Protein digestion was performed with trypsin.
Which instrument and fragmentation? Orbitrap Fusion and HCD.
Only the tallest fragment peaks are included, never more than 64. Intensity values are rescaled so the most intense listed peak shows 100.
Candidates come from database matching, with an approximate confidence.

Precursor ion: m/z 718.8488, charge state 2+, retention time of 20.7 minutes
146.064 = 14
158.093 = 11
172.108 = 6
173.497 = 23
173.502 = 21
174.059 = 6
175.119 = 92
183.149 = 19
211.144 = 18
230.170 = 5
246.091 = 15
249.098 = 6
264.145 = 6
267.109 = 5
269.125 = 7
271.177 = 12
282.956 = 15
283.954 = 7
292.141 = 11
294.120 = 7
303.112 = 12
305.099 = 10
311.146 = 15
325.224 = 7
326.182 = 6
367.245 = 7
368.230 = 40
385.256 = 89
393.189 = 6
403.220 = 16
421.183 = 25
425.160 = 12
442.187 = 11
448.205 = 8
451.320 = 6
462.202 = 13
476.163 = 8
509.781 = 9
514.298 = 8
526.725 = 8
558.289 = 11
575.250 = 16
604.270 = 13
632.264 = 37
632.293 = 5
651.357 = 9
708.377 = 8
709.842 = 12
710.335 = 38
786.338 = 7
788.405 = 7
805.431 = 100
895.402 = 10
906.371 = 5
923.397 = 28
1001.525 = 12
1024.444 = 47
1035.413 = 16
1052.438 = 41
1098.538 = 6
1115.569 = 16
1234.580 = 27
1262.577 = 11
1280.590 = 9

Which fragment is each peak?
146.064 a1, 158.093 y1-NH3, 174.059 b1, 175.119 y1, 183.149 internal PL-CO, 211.144 internal PL, 246.091 internal MN, 249.098 internal HE-H2O, 267.109 internal HE, 271.177 y2-NH3, 292.141 internal PGH, 303.112 internal MNG, 305.099 b2, 367.245 y3-H2O, 368.230 y3-NH3, 385.256 y3, 403.220 y7++, 421.183 internal PGHE, 462.202 b8++, 476.163 b4, 509.781 y9++, 514.298 y4, 526.725 b9++, 558.289 y10-NH3++, 575.250 b10++, 604.270 a5, 632.264 b5, 651.357 y5, 708.377 y6, 709.842 precursor-H2O++, 710.335 precursor-NH3++, 786.338 b7, 788.405 y7-NH3, 805.431 y7, 895.402 a8, 906.371 b8-NH3, 923.397 b8, 1001.525 y9-NH3, 1024.444 a9, 1035.413 b9-NH3, 1052.438 b9, 1115.569 y10-NH3, 1234.580 a11, 1262.577 b11

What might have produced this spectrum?
1. (ac)-MMNGRPGHEPLR: 99%

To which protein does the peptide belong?
NADH dehydrogenase [ubiquinone] 1 subunit C2 (Ndufc2, A6I691), residues 1 to 12.